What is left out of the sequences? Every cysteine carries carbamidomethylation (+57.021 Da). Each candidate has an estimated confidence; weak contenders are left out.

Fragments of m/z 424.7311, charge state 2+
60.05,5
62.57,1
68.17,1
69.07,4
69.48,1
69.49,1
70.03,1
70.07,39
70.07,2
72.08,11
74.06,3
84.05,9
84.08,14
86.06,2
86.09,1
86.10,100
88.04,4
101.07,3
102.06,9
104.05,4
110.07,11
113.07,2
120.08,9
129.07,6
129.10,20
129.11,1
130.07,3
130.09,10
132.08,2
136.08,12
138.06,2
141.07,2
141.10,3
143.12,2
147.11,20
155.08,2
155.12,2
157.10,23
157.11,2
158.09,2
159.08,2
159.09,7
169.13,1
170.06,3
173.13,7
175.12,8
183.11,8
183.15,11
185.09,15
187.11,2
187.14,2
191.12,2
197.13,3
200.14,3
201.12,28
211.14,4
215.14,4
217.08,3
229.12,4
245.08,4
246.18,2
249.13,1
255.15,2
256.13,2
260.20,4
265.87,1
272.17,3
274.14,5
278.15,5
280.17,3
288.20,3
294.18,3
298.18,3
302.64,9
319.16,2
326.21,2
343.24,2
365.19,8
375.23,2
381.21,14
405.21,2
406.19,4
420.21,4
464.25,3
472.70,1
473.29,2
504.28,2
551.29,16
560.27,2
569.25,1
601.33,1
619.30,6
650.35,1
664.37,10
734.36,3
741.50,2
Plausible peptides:
1. SPLSVSMK - confident
Modifications: none
Monoisotopic mass: 847.4473 Da
Mass error: +0.4 ppm
Bonds covered: 7 of 7
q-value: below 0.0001
From protein: NADH-ubiquinone oxidoreductase 75 kDa subunit, mitochondrial (EmuJ_001075900, A0A068YLU2)
Residues: 721-728
Observed mass: 847.448 Da
Fragment ions: 60.05 = a1; 70.07 = imm. P; 72.08 = imm. V; 84.08 = imm. K-NH3; 86.10 = imm. L/I; 104.05 = imm. M; 129.10 = y1-H2O; 130.09 = y1-NH3; 147.11 = y1; 157.10 = a2; 173.13 = internal LS-CO; 183.11 = internal LS-H2O; 183.15 = internal PL-CO; 185.09 = b2; 187.11 = internal SV; 201.12 = internal LS; 211.14 = internal PL; 256.13 = internal SVS-H2O; 274.14 = internal SVS; 278.15 = y2; 280.17 = b3-H2O; 298.18 = b3; 365.19 = y3; 381.21 = y7++; 464.25 = y4; 551.29 = y5; 664.37 = y6

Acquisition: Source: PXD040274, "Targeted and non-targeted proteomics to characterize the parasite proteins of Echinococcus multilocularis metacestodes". Biological source: Echinococcus multilocularis. The sample: material: metacestode vesicle tissue; method: nanoLC C18, Q Exactive, data-dependent label-free. Digest: trypsin. Fragmentation used: HCD.